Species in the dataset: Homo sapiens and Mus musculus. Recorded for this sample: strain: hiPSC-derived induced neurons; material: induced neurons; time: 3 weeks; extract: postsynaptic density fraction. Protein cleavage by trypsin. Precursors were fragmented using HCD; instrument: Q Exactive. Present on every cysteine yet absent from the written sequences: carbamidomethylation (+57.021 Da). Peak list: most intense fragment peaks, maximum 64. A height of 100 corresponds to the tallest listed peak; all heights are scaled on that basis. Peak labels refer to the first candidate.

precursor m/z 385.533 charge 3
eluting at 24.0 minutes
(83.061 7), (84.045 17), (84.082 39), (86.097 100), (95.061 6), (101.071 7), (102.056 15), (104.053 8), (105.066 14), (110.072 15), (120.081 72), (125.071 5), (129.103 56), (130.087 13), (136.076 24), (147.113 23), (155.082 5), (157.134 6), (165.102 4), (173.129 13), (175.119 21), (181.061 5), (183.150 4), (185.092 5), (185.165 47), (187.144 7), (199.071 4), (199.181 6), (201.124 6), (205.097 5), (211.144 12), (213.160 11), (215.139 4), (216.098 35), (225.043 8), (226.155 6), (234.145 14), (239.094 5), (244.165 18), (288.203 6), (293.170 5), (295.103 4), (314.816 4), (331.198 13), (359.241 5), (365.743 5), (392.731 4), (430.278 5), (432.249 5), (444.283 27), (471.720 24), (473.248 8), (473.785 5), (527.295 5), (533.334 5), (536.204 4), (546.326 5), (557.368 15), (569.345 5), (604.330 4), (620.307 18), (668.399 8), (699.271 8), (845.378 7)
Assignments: 147.113: y1 +K, 244.165: y2 +P, 845.378: y7, 471.720: y8(2+) +P, 314.816: y8(3+), 213.160: b2 +VL, 129.103: y1-18, 130.087: y1-17, 226.155: y2-18, 185.165: a2, 699.271: internal PGDHEY, 84.045: Imm-E-18, 84.082: Imm-K-17, 86.097: Imm-L/I, 102.056: Imm-E, 110.072: Imm-H, 136.076: Imm-Y
Proposed peptide: VLPGDHEYPK
Confidence: 0.90
Modified residues: none | Molecular formula: C53H79N13O16 | Calculated mass: 1153.5768 Da | Explained intensity: 49% | Precursor neutral mass: 1153.577 Da | Residues the ladder does not order: V1-L2, G4-Y8